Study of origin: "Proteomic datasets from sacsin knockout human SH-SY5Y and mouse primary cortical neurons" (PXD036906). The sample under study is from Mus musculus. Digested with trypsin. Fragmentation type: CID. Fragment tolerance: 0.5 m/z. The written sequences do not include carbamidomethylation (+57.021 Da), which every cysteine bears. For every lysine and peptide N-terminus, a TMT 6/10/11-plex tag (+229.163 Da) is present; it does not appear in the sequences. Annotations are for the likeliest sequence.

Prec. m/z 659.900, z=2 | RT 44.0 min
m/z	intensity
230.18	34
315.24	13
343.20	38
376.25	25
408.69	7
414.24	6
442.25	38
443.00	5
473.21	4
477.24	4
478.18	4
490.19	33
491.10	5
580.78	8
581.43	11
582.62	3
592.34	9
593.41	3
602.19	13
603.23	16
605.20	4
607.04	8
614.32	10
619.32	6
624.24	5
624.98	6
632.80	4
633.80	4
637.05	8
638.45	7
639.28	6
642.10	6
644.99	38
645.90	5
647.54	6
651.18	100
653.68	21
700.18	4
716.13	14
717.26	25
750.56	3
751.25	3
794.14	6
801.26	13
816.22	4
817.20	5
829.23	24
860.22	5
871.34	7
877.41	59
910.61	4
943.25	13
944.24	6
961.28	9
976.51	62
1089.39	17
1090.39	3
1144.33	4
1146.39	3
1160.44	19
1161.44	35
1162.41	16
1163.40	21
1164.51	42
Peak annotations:
y_1 +K 376.25
y_2 +N 490.19
y_3 +I 603.23
y_4 +N 717.26
y_5 +C 877.41
y_6 +V 976.51
b_1 +L 343.20
b_2 +V 442.25
b_3 +C 602.19
b_4 +N 716.13
b_5 +I 829.23
b_6 +N 943.25
y_2-NH3 473.21
y_5-NH3 860.22
a_1 315.24
a_2 414.24
a_5 801.26
precursor-H2O^2 651.18
y_2 13C 491.10
b_6 13C 944.24
Proposed peptide: LVCNINK
Match confidence: firm
Backbone bonds with an ion: 6 of 6; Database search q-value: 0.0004; Precursor neutral mass: 1317.785 Da